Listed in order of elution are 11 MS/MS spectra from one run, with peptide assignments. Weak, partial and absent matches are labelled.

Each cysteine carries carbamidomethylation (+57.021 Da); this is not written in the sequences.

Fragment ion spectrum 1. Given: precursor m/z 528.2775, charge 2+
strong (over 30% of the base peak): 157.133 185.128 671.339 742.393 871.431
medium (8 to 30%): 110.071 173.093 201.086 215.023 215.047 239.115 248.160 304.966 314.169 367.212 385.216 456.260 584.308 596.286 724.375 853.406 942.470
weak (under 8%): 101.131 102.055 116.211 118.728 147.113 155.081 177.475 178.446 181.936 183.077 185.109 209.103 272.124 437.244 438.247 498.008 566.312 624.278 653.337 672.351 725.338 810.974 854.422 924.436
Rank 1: LAEASQAHTK, high, 99%
Mods: none
Chemical formula: C44H74N14O16
Observed mass: 1054.540 Da
Labelled peaks:
* 102.055 = E immonium
* 110.071 = H immonium
* 147.113 = y1
* 157.133 = a2
* 173.093 = AE-CO internal
* 183.077 = AE-H2O internal
* 185.128 = b2
* 201.086 = AE internal
* 209.103 = AH internal
* 239.115 = HT internal
* 248.160 = y2
* 272.124 = AEA internal
* 314.169 = b3
* 367.212 = y3-H2O
* 385.216 = b4
* 438.247 = y4-H2O
* 456.260 = y4
* 566.312 = y5-H2O
* 584.308 = y5
* 653.337 = b7-H2O
* 671.339 = b7
* 724.375 = y7-H2O
* 742.393 = y7
* 853.406 = y8-H2O
* 871.431 = y8
* 924.436 = y9-H2O
* 942.470 = y9

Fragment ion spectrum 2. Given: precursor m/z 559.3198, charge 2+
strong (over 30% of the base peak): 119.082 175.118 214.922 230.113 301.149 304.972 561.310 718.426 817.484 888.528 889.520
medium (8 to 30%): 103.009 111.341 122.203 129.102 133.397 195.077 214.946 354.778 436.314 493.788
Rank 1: TQAVTSNLKR, fairly high, 90%
Mods: none
Chemical formula: C46H84N16O16
Observed mass: 1116.625 Da
Labelled peaks:
* 175.118 = y1
* 230.113 = b2
* 301.149 = b3
* 718.426 = y6
* 817.484 = y7
* 888.528 = y8

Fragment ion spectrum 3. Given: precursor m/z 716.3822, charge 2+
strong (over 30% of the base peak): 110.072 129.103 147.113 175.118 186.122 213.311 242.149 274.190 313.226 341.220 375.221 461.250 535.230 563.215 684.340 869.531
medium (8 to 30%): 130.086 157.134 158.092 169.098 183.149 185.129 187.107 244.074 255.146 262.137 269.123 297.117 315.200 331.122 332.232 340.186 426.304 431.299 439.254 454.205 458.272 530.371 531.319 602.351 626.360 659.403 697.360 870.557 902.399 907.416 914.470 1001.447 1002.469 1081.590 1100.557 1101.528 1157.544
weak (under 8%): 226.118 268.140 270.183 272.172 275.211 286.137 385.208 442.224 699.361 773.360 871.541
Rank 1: [Gln->pyro-Glu]-QNAEHPIEVVGKK, high, 99%
Mods: cyclisation to pyroglutamate on the N-terminus
Chemical formula: C63H102N18O20
Observed mass: 1430.750 Da
Labelled peaks:
* 110.072 = H immonium
* 129.103 = y1-H2O
* 130.086 = y1-NH3
* 147.113 = y1
* 269.123 = a3
* 275.211 = y2
* 297.117 = b3
* 315.200 = y3-NH3
* 332.232 = y3
* 340.186 = PIE internal
* 385.208 = EVVG internal
* 431.299 = y4
* 439.254 = PIEV internal
* 530.371 = y5
* 535.230 = a5
* 563.215 = b5
* 659.403 = y6
* 773.360 = b7
* 869.531 = y8
* 902.399 = b8
* 1100.557 = b10
* 1157.544 = b11

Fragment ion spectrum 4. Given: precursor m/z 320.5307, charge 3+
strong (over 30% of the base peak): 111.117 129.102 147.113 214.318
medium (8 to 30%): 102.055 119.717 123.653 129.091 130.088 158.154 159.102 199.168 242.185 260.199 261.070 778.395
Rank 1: KLTLEDLK, fairly high, 90%
Mods: none
Chemical formula: C43H78N10O14
Observed mass: 958.570 Da
Labelled peaks:
* 102.055 = E immonium
* 129.102 = y1-H2O
* 130.088 = y1-NH3
* 147.113 = y1
* 242.185 = b2
* 260.199 = y2

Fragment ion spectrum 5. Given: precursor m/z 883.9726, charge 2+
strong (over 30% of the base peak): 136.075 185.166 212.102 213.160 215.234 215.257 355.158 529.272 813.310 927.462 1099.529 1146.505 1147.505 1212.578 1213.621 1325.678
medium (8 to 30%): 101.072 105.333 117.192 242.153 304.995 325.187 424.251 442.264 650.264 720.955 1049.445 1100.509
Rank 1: VIQTLLGDHQDSVVSR, fairly high, 90%
Mods: none
Chemical formula: C75H127N23O26
Observed mass: 1765.931 Da
Labelled peaks:
* 101.072 = Q immonium
* 185.166 = a2
* 213.160 = b2
* 424.251 = b4-H2O
* 442.264 = b4
* 927.462 = y8
* 1099.529 = y10
* 1212.578 = y11
* 1325.678 = y12

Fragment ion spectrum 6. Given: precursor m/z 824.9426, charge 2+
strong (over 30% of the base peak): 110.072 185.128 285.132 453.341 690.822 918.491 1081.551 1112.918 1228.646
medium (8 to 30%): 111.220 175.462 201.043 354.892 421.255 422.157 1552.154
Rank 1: AIVHFYNSTSILQR, fairly high, 90%
Mods: none
Chemical formula: C75H117N21O21
Observed mass: 1647.871 Da
Labelled peaks:
* 110.072 = H immonium
* 185.128 = b2
* 421.255 = b4
* 918.491 = y8
* 1081.551 = y9
* 1228.646 = y10

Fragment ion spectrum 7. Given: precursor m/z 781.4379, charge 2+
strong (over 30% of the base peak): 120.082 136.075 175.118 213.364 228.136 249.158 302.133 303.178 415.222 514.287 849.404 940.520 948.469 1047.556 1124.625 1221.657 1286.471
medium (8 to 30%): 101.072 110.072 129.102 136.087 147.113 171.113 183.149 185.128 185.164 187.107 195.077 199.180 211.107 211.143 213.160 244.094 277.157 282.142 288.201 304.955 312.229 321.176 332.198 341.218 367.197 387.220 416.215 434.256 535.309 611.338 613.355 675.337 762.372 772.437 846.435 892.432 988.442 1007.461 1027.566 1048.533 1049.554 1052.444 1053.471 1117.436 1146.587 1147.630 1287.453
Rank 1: VQLPPSPAGAVQELR, high, 99%
Mods: none
Chemical formula: C69H116N20O21
Observed mass: 1560.861 Da
Labelled peaks:
* 101.072 = Q immonium
* 175.118 = y1
* 211.107 = b2-NH3
* 228.136 = b2
* 288.201 = y2
* 341.218 = b3
* 514.287 = y10^2+
* 611.338 = y12^2+
* 772.437 = y7
* 940.520 = y9
* 1027.566 = y10
* 1124.625 = y11
* 1221.657 = y12

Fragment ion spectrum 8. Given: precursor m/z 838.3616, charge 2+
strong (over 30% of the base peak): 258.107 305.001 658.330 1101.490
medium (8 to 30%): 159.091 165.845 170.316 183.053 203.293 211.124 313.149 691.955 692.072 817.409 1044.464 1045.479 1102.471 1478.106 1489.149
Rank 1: AADMWGPSSDPAWER, fairly high, 90%
Mods: none
Chemical formula: C73H102N20O24S
Observed mass: 1674.709 Da
Labelled peaks:
* 159.091 = W immonium
* 258.107 = b3
* 658.330 = y5
* 1044.464 = y9
* 1101.490 = y10

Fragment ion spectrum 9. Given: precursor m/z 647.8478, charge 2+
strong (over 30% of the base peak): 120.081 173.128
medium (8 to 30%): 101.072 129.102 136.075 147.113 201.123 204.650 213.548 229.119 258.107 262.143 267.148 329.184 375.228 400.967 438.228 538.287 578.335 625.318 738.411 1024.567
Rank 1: SIQEVISYLDK, high, 99%
Mods: none
Chemical formula: C58H95N13O20
Observed mass: 1293.681 Da
Labelled peaks:
* 101.072 = Q immonium
* 129.102 = y1-H2O
* 136.075 = Y immonium
* 147.113 = y1
* 173.128 = a2
* 201.123 = b2
* 229.119 = EV internal
* 258.107 = QE internal
* 262.143 = y2
* 329.184 = b3
* 375.228 = y3
* 538.287 = y4
* 625.318 = y5
* 738.411 = y6

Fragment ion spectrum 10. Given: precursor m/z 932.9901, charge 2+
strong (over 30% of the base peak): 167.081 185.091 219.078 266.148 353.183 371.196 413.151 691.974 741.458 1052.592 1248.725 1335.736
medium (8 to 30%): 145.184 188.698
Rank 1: DMPSVSPVPVDPVAVVEK, low, 60%
Observed mass: 1863.966 Da
Labelled peaks:
* 167.081 = PS-H2O internal
* 185.091 = PS internal
* 219.078 = a2
* 371.196 = PSVS internal
* 413.151 = b4-H2O
* 741.458 = y7
* 1052.592 = y10
* 1248.725 = y12
* 1335.736 = y13

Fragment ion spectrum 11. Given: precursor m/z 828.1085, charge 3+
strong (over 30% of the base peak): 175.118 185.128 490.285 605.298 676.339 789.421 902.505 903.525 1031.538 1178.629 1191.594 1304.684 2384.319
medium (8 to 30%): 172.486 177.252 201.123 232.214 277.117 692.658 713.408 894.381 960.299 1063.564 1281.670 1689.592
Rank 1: IALPRPGNEDQLFELIADLMAR, high, 99%
Mods: none
Chemical formula: C110H180N30O33S
Observed mass: 2481.304 Da
Labelled peaks:
* 175.118 = y1
* 185.128 = b2
* 277.117 = FE internal
* 490.285 = y4
* 605.298 = y5
* 676.339 = y6
* 789.421 = y7
* 902.505 = y8
* 1031.538 = y9
* 1063.564 = b10
* 1178.629 = y10
* 1191.594 = b11
* 1304.684 = b12

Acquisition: Organism: Mycobacterium tuberculosis. Cells grown statically in Middlebrook 7H9 with OADC, bead-beating lysis, SDS/DTT, 1D SDS-PAGE, in-gel trypsin digestion (fractionated or total load), C18 cleanup; nano-LC C18 with Q Exactive HF, data-dependent top-25 HCD. Experimental condition: material: cells; medium: Middlebrook 7H9 with OADC; extract: whole-cell lysate, in-gel trypsin digest. Protein digestion was performed with trypsin.